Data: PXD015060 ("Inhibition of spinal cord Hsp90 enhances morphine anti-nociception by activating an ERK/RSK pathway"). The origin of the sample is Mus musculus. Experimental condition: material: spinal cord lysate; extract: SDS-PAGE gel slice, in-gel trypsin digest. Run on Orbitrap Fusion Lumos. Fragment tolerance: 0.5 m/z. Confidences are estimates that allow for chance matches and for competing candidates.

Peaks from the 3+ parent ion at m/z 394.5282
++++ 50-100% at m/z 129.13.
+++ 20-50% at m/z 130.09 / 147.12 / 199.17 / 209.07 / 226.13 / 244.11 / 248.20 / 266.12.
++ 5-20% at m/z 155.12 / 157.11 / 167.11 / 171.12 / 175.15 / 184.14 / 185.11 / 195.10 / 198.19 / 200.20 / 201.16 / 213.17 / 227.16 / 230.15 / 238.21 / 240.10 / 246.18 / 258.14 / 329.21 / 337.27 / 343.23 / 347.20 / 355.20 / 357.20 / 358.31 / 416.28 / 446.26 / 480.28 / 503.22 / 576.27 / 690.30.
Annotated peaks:
129.13  y1-H2O
147.12  y1
226.13  b2-H2O
244.11  b2
246.18  y2
329.21  a3
357.20  b3
480.28  y4
Peptide: KDIEESSM[+15.9949]VK
Match probability: 99%
Modifications: oxidation on M8; Calculated monoisotopic mass: 1180.5646 Da; Share of listed intensity explained: 36%; Bond coverage: 5 of 9; Protein match: Neurofilament medium polypeptide (Nefm, P08553); Position in protein: 206-215; Organism: Mus musculus; Order not shown by the fragments: K1-D2, E4-S6, S7-M8